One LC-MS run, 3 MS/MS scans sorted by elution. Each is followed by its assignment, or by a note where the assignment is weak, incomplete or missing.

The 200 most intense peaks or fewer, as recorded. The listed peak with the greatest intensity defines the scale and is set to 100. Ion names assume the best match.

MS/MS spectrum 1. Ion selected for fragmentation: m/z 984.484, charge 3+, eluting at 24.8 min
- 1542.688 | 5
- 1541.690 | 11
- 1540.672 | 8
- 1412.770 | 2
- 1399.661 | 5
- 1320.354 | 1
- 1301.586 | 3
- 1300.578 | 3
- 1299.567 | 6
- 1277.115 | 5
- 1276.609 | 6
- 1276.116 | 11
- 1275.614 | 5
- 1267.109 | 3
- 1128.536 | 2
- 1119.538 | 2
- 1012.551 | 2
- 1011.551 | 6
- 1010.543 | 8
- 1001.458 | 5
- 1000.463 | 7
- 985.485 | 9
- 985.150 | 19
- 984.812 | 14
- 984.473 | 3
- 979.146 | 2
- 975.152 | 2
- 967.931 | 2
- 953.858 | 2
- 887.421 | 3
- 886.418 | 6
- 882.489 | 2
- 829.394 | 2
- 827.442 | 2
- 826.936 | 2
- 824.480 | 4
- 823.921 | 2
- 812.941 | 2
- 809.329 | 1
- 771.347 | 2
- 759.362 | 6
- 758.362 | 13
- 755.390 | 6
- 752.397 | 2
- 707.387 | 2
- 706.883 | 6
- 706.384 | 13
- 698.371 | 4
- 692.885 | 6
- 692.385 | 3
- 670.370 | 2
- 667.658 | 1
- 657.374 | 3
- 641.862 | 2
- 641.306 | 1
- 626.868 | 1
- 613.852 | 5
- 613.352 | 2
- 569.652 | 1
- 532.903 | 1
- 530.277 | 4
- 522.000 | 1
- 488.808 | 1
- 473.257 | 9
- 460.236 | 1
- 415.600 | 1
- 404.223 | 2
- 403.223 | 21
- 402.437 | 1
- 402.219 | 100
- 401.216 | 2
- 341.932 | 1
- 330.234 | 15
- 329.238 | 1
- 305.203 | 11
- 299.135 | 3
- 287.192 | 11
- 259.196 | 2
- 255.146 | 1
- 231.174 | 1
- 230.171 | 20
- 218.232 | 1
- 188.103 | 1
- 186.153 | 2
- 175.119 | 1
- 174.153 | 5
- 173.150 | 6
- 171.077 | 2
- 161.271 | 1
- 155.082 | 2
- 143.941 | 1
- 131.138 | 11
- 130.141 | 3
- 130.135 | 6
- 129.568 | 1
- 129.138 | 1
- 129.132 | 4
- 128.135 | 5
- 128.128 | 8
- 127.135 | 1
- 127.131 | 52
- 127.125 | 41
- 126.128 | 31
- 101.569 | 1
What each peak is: y1 (175.119), y4 (460.236), y7 (758.362), y8 (829.394), y9 (886.418), y10 (1000.463), y13 (1299.567), y16 (1540.672), y25 2+ (1275.614), b1 (287.192), b2 (402.219), b3 (473.257), b4 (530.277), b6 (698.371), b7 (755.390), b9 2+ (613.352), b10 2+ (641.862), b11 2+ (706.384), b14 2+ (826.936), y2-NH3 (255.146), y25-NH3 2+ (1267.109), a1 (259.196), a6 (670.370), internal-GP (155.082), internal-GP[Oxidation] (171.077), internal-P[Oxidation]GQ (299.135), internal-P[Oxidation]K[TMT6plex]GE (657.374), intact tag (230.171), reporter ion (126.128), reporter ion (127.125), reporter ion (127.131), reporter ion (127.135), reporter ion (128.128), reporter ion (128.135), reporter ion (129.132), reporter ion (129.138), reporter ion (130.135), reporter ion (130.141), reporter ion (131.138), intact tag isotope (231.174), b2 isotope (403.223), b2 2nd isotope (404.223), b11 2+ isotope (706.883), b11 2+ 2nd isotope (707.387), y7 isotope (759.362), b14 2+ isotope (827.442), y9 isotope (887.421), y10 isotope (1001.458), y25 2+ isotope (1276.116), y25 2+ 2nd isotope (1276.609), y25 2+ 3rd isotope (1277.115), y13 isotope (1300.578), y13 2nd isotope (1301.586)
Matches:
1. [TMT6plex]-GDAGPAGP[Oxidation]K[TMT6plex]GEPGSP[Oxidation]GENGAP[Oxidation]GQMGPR, 70%
2. none of these, 30%
Measured neutral mass: 2950.430 Da

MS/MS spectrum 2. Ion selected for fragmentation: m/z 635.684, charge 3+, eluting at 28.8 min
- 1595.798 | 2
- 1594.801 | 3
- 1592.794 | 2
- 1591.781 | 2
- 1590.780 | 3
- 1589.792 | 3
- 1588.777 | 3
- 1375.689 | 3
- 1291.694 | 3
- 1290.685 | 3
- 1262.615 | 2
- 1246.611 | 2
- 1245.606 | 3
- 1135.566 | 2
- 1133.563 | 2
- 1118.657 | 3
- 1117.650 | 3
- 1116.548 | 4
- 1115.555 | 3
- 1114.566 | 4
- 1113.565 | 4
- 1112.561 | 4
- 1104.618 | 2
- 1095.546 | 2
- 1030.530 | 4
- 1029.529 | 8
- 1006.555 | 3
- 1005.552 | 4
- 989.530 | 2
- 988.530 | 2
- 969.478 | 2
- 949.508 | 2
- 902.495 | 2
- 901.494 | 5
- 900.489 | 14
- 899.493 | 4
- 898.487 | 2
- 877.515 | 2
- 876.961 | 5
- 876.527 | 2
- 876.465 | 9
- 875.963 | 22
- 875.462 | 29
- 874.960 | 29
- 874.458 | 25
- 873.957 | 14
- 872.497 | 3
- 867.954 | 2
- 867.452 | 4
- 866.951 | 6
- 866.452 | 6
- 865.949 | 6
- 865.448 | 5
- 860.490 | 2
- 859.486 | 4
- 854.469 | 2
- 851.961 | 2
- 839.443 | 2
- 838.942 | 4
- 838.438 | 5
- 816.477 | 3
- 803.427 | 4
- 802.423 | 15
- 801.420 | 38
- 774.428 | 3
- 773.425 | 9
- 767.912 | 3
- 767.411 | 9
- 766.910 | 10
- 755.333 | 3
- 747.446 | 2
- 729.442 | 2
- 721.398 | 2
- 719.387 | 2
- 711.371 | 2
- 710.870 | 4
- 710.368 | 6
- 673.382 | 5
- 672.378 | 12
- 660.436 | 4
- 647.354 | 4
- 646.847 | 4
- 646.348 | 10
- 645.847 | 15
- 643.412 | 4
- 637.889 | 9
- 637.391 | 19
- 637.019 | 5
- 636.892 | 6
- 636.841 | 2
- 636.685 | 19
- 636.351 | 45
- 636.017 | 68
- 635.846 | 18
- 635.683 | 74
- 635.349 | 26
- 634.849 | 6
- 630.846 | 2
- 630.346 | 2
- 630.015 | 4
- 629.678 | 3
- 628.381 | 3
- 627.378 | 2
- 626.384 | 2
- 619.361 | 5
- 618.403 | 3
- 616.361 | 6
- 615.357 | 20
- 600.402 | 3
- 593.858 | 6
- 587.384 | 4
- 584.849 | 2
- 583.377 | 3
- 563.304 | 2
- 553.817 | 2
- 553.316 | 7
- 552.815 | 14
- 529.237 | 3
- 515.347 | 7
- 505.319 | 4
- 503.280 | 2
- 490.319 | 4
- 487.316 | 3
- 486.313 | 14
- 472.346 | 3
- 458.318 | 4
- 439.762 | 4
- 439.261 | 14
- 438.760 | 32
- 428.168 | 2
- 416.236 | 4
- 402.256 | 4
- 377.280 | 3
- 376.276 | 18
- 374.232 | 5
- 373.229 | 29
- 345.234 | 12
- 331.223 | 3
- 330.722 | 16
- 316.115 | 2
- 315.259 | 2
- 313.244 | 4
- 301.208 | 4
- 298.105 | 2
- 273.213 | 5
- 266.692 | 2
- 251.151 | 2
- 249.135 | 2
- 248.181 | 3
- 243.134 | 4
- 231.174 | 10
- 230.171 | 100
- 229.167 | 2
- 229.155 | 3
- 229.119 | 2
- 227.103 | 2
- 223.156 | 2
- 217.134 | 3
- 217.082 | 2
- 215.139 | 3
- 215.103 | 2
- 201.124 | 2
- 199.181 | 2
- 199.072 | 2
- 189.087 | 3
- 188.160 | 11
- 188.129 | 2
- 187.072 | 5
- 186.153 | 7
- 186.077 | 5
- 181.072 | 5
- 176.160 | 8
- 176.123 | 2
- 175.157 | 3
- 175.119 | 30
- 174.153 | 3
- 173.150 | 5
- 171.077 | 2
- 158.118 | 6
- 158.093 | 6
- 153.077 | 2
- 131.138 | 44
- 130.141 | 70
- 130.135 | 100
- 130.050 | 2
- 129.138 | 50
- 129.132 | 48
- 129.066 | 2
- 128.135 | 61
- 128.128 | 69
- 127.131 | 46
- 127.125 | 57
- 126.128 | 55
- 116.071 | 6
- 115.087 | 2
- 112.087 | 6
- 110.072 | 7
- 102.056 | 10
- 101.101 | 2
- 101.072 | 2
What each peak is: y1 (175.119), y2 2+ (266.692), y3 (660.436), y3 2+ (330.722), y5 2+ (438.760), y6 (1005.552), y6 2+ (503.280), y7 (1104.618), y7 2+ (552.815), y9 (1290.685), y9 2+ (645.847), y10 2+ (710.368), y11 2+ (766.910), b1 (373.229), b2 (486.313), b3 (615.357), b4 (672.378), b5 (801.420), b6 (900.489), b7 (1029.529), b9 (1245.606), y1-NH3 (158.093), y2-NH3 (515.347), y3-NH3 (643.412), y5-NH3 (859.486), y6-NH3 (988.530), a1 (345.234), a2 (458.318), a5 (773.425), a6 (872.497), precursor-H2O 3+ (629.678), precursor 3+ (635.683), internal-EG (187.072), internal-ES-CO (189.087), internal-ES-H2O (199.072), internal-EV-CO (201.124), internal-LE-CO (215.139), internal-ES (217.082), internal-EV (229.119), internal-LE (243.134), internal-EGE-H2O (298.105), internal-EGE (316.115), imm Q (101.072), imm E (102.056), imm R-NH3 (112.087), intact tag (230.171), reporter ion (126.128), reporter ion (127.125), reporter ion (127.131), reporter ion (128.128), reporter ion (128.135), reporter ion (129.132), reporter ion (129.138), reporter ion (130.135), reporter ion (130.141), reporter ion (131.138), y1 isotope (176.123), intact tag isotope (231.174), y3 2+ isotope (331.223), b1 isotope (374.232), y5 2+ isotope (439.261), y5 2+ 2nd isotope (439.762), b2 isotope (487.316), y7 2+ isotope (553.316), y7 2+ 2nd isotope (553.817), b3 isotope (616.361), precursor-H2O 3+ isotope (630.015), precursor-H2O 3+ 2nd isotope (630.346), precursor 3+ isotope (636.017), precursor 3+ 2nd isotope (636.351), precursor 3+ 3rd isotope (636.685), y9 2+ isotope (646.348), y9 2+ 2nd isotope (646.847), y9 2+ 3rd isotope (647.354), b4 isotope (673.382), y10 2+ isotope (710.870), y10 2+ 2nd isotope (711.371), y11 2+ isotope (767.411), y11 2+ 2nd isotope (767.912), a5 isotope (774.428), b5 isotope (802.423), b5 2nd isotope (803.427), y5-NH3 isotope (860.490), b6 isotope (901.494), b6 2nd isotope (902.495), y6-NH3 isotope (989.530), y6 isotope (1006.555), b7 isotope (1030.530), b9 isotope (1246.611), y9 isotope (1291.694)
Matches:
1. [TMT6plex]-E[Methyl]LEGEVESEQK[TMT6plex]R, 90%
Modified residues: a TMT 6/10/11-plex tag on the N-terminus, methylation on E1 and a TMT 6/10/11-plex tag on K11 | Measured neutral mass: 1904.030 Da | Residues the ladder does not order: S8-E9

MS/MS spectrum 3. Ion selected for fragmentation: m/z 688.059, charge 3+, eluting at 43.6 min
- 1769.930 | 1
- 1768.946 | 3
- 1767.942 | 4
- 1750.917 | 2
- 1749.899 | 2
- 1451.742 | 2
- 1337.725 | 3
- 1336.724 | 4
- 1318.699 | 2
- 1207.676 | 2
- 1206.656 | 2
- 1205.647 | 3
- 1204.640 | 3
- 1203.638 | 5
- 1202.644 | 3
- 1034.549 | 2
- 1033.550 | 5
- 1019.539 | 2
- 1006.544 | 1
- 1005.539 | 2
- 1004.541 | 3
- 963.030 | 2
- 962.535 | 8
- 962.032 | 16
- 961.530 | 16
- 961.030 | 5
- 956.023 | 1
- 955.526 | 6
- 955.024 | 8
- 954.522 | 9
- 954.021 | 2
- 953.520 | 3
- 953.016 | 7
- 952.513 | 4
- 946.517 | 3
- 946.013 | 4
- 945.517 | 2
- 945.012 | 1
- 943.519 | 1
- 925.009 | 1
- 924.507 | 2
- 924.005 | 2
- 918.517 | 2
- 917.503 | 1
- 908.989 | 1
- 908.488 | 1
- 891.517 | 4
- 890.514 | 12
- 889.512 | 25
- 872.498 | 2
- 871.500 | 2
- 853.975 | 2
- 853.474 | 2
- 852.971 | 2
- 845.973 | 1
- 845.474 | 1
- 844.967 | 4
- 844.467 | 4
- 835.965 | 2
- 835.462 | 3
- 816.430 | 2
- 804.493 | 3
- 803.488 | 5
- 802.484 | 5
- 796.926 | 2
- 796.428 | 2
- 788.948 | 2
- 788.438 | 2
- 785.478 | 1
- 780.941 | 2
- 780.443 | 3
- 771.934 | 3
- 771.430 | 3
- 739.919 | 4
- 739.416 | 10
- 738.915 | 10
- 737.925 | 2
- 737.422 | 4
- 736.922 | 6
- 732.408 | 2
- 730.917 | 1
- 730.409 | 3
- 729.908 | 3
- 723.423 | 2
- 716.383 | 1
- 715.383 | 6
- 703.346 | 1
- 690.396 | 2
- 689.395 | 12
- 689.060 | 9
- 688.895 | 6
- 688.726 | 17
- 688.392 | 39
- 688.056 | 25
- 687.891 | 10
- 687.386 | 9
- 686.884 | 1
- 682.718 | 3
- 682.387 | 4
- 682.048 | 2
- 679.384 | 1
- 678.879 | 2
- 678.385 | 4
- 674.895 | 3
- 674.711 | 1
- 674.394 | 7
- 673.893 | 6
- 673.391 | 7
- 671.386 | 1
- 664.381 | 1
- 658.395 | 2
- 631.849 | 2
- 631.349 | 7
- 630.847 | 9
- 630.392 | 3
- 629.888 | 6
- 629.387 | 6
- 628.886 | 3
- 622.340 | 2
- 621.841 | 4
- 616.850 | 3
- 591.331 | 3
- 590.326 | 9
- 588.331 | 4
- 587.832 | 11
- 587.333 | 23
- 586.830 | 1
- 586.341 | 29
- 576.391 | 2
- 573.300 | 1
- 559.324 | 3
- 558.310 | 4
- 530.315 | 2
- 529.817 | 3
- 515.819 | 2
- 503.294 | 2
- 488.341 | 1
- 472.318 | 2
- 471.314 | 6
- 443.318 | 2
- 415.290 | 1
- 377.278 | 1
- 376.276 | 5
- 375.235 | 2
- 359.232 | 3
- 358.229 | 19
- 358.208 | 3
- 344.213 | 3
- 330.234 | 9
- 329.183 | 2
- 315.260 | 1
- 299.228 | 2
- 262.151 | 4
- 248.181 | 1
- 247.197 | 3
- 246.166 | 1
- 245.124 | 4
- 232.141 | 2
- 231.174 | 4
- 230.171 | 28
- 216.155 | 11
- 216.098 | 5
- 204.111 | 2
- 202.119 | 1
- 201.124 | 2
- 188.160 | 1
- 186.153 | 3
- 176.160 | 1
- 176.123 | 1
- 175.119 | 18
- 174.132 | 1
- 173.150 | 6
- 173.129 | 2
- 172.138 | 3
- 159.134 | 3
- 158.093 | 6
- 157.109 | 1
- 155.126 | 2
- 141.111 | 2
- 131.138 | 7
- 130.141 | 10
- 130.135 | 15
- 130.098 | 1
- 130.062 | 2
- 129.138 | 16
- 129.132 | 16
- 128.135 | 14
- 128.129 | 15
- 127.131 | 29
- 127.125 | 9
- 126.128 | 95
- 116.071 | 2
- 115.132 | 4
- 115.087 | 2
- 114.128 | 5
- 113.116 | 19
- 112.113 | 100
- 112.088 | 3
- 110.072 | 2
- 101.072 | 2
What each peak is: y1 (376.276), y6 2+ (515.819), y8 2+ (616.850), y9 2+ (673.391), y10 2+ (738.915), y11 2+ (788.438), y12 2+ (852.971), b1 (358.229), b3 (586.341), b6 (917.503), y9-H2O 2+ (664.381), y10-H2O 2+ (729.908), y10-NH3 2+ (730.409), y12-NH3 2+ (844.467), a1 (330.234), precursor-H2O 3+ (682.048), precursor-NH3 3+ (682.387), precursor 3+ (688.056), imm Q (101.072), imm R-NH3 (112.088), intact tag (230.171), reporter ion (126.128), reporter ion (127.125), reporter ion (127.131), reporter ion (128.129), reporter ion (128.135), reporter ion (129.132), reporter ion (129.138), reporter ion (130.135), reporter ion (130.141), reporter ion (131.138), intact tag isotope (231.174), b1 isotope (359.232), y1 isotope (377.278), y9 2+ isotope (673.893), y9 2+ 2nd isotope (674.394), y9 2+ 3rd isotope (674.895), precursor-NH3 3+ isotope (682.718), precursor 3+ isotope (688.392), precursor 3+ 2nd isotope (688.726), precursor 3+ 3rd isotope (689.060), y10-NH3 2+ isotope (730.917), y10 2+ isotope (739.416), y10 2+ 2nd isotope (739.919), y12-NH3 2+ isotope (844.967), y12-NH3 2+ 2nd isotope (845.474), y12-NH3 2+ 3rd isotope (845.973), y12 2+ isotope (853.474), y12 2+ 2nd isotope (853.975)
Matches:
1. [TMT6plex]-QEVMISDLE[Methyl]ERLK[TMT6plex], 40%
2. [TMT6plex]-QEVMISDLEE[Methyl]RLK[TMT6plex], 40%
3. none of these, 20%
The fragments leave the site open.
Measured neutral mass: 2061.155 Da

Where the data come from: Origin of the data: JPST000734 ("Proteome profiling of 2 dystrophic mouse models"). Organism(s): Mus musculus. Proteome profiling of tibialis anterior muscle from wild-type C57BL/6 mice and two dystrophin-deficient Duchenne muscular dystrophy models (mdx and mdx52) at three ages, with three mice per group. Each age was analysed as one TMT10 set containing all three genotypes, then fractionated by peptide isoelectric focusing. Sample details: strain: C57BL/6 background; material: tibialis anterior muscle; health: mixed: healthy and Duchenne muscular dystrophy models; time: 16 weeks of age; multiplexed genotypes: wild type, mdx, mdx52 (3 mice each); fraction: IEF fraction 52. Enzyme used for proteolysis: trypsin. Acquisition details: instrument Q Exactive, fragmentation HCD.